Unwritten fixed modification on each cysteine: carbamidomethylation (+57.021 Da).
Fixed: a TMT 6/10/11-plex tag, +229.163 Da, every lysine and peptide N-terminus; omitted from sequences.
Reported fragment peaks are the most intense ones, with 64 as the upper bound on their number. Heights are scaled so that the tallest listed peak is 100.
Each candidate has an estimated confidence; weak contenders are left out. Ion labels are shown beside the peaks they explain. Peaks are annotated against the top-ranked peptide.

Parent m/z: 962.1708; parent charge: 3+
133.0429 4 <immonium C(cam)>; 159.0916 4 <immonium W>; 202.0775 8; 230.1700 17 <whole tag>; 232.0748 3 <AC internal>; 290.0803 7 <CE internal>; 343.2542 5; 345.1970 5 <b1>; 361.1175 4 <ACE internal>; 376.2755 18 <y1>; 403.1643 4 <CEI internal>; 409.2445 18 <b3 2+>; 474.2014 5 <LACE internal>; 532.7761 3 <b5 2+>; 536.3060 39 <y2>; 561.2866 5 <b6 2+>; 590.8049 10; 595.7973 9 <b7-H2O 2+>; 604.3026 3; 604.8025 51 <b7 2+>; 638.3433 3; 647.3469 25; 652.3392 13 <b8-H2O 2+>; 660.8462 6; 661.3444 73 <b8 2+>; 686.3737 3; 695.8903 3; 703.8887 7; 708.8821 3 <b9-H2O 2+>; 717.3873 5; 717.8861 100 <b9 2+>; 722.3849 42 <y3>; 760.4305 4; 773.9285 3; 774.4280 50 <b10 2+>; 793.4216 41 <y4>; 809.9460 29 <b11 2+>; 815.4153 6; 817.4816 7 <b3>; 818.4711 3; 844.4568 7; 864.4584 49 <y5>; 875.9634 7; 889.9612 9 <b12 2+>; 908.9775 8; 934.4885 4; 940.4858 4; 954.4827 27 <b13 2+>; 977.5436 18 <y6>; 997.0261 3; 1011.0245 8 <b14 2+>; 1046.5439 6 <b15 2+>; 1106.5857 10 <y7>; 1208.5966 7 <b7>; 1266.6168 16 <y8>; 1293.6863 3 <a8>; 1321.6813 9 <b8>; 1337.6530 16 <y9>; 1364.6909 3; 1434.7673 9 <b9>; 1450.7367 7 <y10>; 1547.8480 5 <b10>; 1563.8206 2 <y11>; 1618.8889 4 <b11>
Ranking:
1. DKDSCGSILLACEIAAWCK, probability 0.99
PTMs: only the fixed ones
Calculated mass: 2883.4901 Da
Error: +0.1 ppm
Backbone bonds with an ion: 16 of 18
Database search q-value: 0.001
Observed mass: 2883.491 Da

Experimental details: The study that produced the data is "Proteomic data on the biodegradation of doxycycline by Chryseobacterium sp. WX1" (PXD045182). Species: Chryseobacterium sp. P567. Sample conditions: strain: WX1; material: cells; time: 24 h; medium: doxycycline degradation medium. Proteolysis: trypsin. Setup: Orbitrap Exploris 480, HCD.